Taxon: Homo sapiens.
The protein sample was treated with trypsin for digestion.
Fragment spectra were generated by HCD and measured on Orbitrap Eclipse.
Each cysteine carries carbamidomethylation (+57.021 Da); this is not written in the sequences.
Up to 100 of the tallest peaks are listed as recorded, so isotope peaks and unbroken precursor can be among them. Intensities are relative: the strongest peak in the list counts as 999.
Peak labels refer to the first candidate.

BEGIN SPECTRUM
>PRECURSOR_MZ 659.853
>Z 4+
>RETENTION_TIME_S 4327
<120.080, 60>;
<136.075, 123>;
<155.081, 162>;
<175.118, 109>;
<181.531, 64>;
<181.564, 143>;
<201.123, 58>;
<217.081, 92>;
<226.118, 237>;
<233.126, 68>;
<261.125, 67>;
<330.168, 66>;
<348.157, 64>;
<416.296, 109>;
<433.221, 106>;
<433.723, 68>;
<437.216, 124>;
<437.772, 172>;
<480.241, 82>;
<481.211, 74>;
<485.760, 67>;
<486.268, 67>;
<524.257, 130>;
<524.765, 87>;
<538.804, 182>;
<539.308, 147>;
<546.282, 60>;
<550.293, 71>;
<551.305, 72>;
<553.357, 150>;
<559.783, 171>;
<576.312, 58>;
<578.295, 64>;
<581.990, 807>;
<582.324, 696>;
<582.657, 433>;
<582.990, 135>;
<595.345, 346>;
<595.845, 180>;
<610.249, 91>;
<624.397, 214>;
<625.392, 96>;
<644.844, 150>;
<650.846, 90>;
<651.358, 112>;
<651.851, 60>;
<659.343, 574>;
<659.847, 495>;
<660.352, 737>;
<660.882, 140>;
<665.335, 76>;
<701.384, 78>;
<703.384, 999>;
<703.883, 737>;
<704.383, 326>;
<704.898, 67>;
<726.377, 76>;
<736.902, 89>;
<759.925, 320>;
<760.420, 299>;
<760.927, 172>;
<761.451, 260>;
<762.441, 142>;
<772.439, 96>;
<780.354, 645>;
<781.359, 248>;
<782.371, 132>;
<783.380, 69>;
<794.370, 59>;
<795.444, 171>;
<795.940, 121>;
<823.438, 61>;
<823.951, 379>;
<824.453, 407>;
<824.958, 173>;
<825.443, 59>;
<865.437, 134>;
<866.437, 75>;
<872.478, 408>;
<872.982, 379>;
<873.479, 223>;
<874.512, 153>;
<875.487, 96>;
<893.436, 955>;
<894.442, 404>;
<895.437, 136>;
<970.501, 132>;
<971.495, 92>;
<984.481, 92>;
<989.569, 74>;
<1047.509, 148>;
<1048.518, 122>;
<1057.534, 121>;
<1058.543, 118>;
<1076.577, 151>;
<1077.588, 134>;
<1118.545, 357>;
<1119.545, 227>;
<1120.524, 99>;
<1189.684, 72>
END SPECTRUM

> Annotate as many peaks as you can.
703.384 -> y12 2+ | 893.436 -> b8 | 581.990 -> y16 3+ | 703.883 -> y12 2+ isotope | 582.324 -> y16 3+ isotope | 780.354 -> b7 | 659.847 -> prec 4+ | 582.657 -> y16 3+ 2nd isotope | 872.478 -> y16 2+ | 824.453 -> y15 2+ isotope | 894.442 -> b8 isotope | 823.951 -> y15 2+ | 872.982 -> y16 2+ isotope | 1118.545 -> b11 | 595.345 -> y10 2+ | 704.383 -> y12 2+ 2nd isotope | 759.925 -> y13 2+ | 760.420 -> y13 2+ isotope | 761.451 -> y6 | 781.359 -> b7 isotope | 226.118 -> int. PGA | 1119.545 -> b11 isotope | 873.479 -> y16 2+ 2nd isotope | 624.397 -> y5 | 538.804 -> y9 2+ | 595.845 -> y10 2+ isotope | 824.958 -> y15 2+ 2nd isotope | 760.927 -> y13 2+ 2nd isotope | 437.772 -> y7 2+ | 795.444 -> y14 2+ | 559.783 -> b11 2+ | 155.081 -> int. PG | 1076.577 -> y9 | 553.357 -> y4 | 1047.509 -> b10 | 539.308 -> y9 2+ isotope | 895.437 -> b8 2nd isotope | 582.990 -> y16 3+ 3rd isotope | 1077.588 -> y9 isotope | 524.257 -> b10 2+ | 437.216 -> b4 | 1048.518 -> b10 isotope | 795.940 -> y14 2+ isotope | 651.358 -> y11-NH3 2+ | 175.118 -> y1 | 416.296 -> y3 | 217.081 -> int. SE | 665.335 -> b6 | 989.569 -> y8 | 1189.684 -> y10 | 550.293 -> b5 | 330.168 -> int. LSE | 201.123 -> int. LS

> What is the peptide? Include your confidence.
{"AVEHLDDLPGALSELSDLHAHKLR": "firm"}

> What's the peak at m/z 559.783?
The m/z 559.783 peak is b11 2+, meaning the first 11 residues (AVEHLDDLPGA), charge 2+.

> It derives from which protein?
Hemoglobin subunit alpha (HBA, P01966, Bos taurus), residues 70 to 93.

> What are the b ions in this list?
b4, b5, b6, b7, b8, b10 and b11.